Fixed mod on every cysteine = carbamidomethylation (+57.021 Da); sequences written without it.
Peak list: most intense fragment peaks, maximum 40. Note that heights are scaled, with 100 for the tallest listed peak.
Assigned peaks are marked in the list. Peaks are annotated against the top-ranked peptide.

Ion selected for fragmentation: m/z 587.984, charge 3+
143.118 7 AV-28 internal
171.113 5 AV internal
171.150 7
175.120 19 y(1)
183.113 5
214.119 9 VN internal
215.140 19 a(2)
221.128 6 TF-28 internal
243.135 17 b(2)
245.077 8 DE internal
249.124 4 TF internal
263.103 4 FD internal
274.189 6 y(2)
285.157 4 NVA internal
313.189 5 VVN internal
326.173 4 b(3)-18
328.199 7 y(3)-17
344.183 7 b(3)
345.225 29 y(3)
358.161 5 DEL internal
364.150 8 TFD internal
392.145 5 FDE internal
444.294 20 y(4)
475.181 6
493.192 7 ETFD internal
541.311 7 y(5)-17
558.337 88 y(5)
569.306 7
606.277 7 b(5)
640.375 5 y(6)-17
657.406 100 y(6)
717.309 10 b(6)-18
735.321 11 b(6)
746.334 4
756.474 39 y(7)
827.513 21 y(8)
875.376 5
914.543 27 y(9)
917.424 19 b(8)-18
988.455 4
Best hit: LETFDELSAVVNVAVR
How sure: very high
Mods: none | Theoretical neutral mass: 1760.9309 Da | Backbone bonds with an ion: 13 of 15 | Organism: Sordaria macrospora | Neutral mass: 1760.930 Da | Order taken from the database: L1-E2, F4-D5

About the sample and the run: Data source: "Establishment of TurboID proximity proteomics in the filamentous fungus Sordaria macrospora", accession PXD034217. Species of origin: Sordaria macrospora. Sample conditions: material: mycelium; medium: Sordaria Westergaard's medium with 50 nM biotin and 40 mg/L arginine; time: 4 days growth; treatment: biotin boost 10 µM, 30 min; extract: biotin affinity purification (Strep-Tactin). Enzyme: trypsin. The peptides were measured on Q Exactive HF. Processing: isotope clusters collapsed and converted to charge 1; other peaks left as measured.